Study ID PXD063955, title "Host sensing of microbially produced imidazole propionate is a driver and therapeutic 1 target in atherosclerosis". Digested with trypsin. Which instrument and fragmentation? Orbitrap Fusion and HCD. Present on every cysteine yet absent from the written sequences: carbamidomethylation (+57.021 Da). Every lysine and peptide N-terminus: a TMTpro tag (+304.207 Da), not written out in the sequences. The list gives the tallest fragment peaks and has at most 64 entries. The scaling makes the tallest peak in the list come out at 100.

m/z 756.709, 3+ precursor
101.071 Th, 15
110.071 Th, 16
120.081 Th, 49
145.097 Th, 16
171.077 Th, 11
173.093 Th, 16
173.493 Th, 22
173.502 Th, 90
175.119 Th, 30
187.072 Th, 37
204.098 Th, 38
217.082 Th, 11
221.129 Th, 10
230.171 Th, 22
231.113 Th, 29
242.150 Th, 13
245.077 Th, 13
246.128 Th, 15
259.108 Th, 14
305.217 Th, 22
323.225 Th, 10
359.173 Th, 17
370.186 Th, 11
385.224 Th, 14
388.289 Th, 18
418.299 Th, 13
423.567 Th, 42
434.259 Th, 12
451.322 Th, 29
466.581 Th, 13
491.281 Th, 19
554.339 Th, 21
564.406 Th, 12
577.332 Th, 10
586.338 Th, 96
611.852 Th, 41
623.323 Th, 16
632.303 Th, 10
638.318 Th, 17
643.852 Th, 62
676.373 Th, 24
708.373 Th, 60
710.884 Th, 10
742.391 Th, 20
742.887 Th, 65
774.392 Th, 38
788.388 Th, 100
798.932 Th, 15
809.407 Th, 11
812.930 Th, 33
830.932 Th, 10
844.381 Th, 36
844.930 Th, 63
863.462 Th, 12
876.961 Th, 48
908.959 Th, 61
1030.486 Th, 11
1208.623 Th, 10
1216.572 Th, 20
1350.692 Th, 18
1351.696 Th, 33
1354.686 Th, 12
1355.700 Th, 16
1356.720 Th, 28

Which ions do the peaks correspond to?
204.10 -> y2 +AN; 434.26 -> b1 +E; 491.28 -> b2 +G; 638.32 -> b3 +M[Oxidation]; 586.34 -> b5^2 +TK; 643.85 -> b6^2 +D; 708.37 -> b7^2 +E; 788.39 -> b8^2 +C; 844.93 -> b9^2 +L; 908.96 -> b10^2 +Q; 187.07 -> y2-NH3; 577.33 -> b5-H2O^2; 101.07 -> immonium Q; 120.08 -> immonium F; 305.22 -> cleaved tag

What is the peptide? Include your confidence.
EGM[Oxidation]TKDECLQFTAN 0.99